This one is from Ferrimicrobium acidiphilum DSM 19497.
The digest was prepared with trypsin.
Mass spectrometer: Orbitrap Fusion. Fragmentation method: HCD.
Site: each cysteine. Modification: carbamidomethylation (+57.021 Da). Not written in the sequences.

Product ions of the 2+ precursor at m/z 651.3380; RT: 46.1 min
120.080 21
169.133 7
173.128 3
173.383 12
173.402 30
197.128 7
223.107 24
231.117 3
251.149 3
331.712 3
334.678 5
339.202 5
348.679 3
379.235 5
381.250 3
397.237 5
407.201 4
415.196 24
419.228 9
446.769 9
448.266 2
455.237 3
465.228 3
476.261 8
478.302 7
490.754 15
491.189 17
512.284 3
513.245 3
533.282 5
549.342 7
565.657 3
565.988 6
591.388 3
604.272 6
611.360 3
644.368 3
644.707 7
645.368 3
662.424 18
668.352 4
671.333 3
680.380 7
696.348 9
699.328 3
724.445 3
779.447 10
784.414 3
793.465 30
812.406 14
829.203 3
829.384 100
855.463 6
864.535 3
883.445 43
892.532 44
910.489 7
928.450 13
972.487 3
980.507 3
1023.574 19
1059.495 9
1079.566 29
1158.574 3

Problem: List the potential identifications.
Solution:
  FLHDWLAPVFG: 99%

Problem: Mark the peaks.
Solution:
120.080: Imm-F
223.107: y2
381.250: internal LAPV
415.196: internal DWL
419.228: y4
490.754: b8++
513.245: b4
671.333: a5
699.328: b5
784.414: a6
812.406: b6
883.445: b7
980.507: b8
1079.566: b9

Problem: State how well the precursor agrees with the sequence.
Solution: The calculated m/z is 651.3375, so the error is +0.8 ppm.

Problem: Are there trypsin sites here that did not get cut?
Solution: Missed sites: 0.